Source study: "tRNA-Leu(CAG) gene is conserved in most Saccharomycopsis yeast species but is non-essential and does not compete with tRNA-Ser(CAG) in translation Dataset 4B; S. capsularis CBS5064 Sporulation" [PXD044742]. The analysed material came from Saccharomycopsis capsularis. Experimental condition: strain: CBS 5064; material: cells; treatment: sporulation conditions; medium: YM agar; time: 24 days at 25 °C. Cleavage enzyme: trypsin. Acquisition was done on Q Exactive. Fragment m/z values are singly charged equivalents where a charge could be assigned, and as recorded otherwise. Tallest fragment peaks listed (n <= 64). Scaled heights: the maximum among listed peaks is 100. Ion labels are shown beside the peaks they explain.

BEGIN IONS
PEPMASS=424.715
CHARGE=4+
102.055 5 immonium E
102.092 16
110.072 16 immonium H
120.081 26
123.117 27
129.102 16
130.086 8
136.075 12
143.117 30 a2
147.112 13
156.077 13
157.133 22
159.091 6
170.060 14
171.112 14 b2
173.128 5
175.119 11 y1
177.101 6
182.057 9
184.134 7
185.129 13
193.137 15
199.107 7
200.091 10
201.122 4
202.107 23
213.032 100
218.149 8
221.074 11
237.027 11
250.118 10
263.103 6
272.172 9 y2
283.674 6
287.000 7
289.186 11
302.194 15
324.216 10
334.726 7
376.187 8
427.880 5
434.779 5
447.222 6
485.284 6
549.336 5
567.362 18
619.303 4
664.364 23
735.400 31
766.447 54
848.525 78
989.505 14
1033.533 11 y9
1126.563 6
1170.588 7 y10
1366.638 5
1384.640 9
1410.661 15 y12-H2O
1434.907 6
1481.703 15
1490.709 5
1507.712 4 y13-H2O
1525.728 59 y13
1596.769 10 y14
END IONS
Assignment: VAPEEHPVLLTEAPR + a calcium ion in place of two protons (+37.947 Da) (site open) (less likely)
Measured neutral mass: 1694.831 Da